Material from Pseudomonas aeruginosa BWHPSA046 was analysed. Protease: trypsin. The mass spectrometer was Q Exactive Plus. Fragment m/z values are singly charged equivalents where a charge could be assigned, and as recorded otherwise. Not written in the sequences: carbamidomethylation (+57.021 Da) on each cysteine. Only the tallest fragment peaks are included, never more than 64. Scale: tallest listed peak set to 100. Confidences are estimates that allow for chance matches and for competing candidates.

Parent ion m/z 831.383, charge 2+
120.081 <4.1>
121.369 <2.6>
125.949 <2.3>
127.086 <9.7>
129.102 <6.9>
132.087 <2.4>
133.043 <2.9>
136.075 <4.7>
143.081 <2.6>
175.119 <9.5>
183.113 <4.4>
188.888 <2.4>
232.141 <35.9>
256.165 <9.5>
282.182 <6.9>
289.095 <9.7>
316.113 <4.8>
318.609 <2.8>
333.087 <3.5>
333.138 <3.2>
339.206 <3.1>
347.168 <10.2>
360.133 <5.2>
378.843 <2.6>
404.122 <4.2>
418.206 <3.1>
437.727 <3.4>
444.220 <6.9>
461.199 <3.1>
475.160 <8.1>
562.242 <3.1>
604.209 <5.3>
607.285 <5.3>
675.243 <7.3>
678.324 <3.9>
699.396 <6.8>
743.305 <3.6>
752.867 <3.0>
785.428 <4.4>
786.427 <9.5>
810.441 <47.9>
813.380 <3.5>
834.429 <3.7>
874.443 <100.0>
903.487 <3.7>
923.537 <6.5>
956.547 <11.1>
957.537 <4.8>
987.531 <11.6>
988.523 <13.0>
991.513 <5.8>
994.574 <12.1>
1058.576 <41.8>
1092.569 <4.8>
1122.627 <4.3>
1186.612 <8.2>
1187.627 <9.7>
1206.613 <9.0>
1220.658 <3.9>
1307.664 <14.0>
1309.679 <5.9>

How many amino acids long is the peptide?
It has 16 residues.

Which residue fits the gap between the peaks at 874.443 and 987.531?
Measured gap 113.088 versus residue mass 113.084: a match to leucine or isoleucine (L/I).

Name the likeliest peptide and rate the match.
AEDCGAALPVM[+15.9949]IAN[+0.9840]GR, probability 0.99

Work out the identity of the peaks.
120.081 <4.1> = ?
121.369 <2.6> = ?
125.949 <2.3> = ?
127.086 <9.7> = ?
129.102 <6.9> = ?
132.087 <2.4> = ?
133.043 <2.9> = immonium C(cam)
136.075 <4.7> = ?
143.081 <2.6> = internal AA
175.119 <9.5> = y1
183.113 <4.4> = ?
188.888 <2.4> = ?
232.141 <35.9> = y2
256.165 <9.5> = internal AAL
282.182 <6.9> = internal ALP
289.095 <9.7> = internal CGA
316.113 <4.8> = b3
318.609 <2.8> = ?
333.087 <3.5> = internal DCG
333.138 <3.2> = ?
339.206 <3.1> = ?
347.168 <10.2> = y3
360.133 <5.2> = internal CGAA
378.843 <2.6> = ?
404.122 <4.2> = internal DCGA
418.206 <3.1> = y4
437.727 <3.4> = y8^2
444.220 <6.9> = ?
461.199 <3.1> = ?
475.160 <8.1> = ?
562.242 <3.1> = ?
604.209 <5.3> = b6
607.285 <5.3> = ?
675.243 <7.3> = b7
678.324 <3.9> = y6
699.396 <6.8> = ?
743.305 <3.6> = ?
752.867 <3.0> = ?
785.428 <4.4> = ?
786.427 <9.5> = ?
810.441 <47.9> = ?
813.380 <3.5> = ?
834.429 <3.7> = ?
874.443 <100.0> = y8
903.487 <3.7> = ?
923.537 <6.5> = y9-CH4SO
956.547 <11.1> = ?
957.537 <4.8> = ?
987.531 <11.6> = y9
988.523 <13.0> = ?
991.513 <5.8> = ?
994.574 <12.1> = y10-CH4SO
1058.576 <41.8> = y10
1092.569 <4.8> = ?
1122.627 <4.3> = y12-CH4SO
1186.612 <8.2> = ?
1187.627 <9.7> = ?
1206.613 <9.0> = ?
1220.658 <3.9> = ?
1307.664 <14.0> = ?
1309.679 <5.9> = ?

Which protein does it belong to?
Xylulose 5-phosphate 3-epimerase (xpkA, A0A0C6EZM6), residues 250 to 265 (other genes whose proteins hold it: 8).

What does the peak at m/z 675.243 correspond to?
m/z 675.243 is due to b7, that is, the first 7 residues (AEDCGAA), charge 1+.

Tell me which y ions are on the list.
y1, y2, y3, y4, y6, y8, y9 and y10.

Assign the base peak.
That peak, m/z 874.443, is y8: the last 8 residues (PVMIANGR), charge 1+.